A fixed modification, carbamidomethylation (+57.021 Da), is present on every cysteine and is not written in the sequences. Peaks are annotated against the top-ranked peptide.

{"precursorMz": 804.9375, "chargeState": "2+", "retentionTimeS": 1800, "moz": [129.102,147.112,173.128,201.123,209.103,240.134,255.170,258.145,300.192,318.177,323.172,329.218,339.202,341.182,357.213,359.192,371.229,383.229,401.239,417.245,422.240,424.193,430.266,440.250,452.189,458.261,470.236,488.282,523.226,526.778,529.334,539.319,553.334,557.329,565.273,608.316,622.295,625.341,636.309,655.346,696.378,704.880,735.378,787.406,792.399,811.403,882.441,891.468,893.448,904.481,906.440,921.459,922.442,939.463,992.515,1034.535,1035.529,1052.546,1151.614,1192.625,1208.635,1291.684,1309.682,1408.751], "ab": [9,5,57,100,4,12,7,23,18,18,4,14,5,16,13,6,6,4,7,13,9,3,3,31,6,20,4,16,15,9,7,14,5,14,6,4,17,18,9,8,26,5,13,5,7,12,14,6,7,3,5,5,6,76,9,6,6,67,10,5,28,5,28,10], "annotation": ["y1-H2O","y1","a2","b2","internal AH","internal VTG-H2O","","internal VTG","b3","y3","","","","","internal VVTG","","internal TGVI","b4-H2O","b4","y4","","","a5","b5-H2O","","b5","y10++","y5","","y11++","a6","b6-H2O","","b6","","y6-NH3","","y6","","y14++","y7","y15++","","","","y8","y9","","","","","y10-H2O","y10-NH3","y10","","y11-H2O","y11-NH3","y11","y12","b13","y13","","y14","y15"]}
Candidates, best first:
- TVVTGVIGADAHAVGNK - 0.99
Molecular formula: C69H117N21O23 | Precursor mass error: -1.7 ppm | Cleavages seen: 14 of 16 | Neutral mass: 1607.860 Da | Order taken from the database: T1-V2, G15-N16

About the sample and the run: Sample source (organism): Prevotella intermedia ATCC 25611 = DSM 20706. Sample details: strain: ATCC 25611; medium: brain-heart infusion and tryptic soy broth with hemin, vitamin K and cysteine; time: 24 h growth. Enzymatic digestion was performed using trypsin. Data were collected on Orbitrap Fusion Lumos.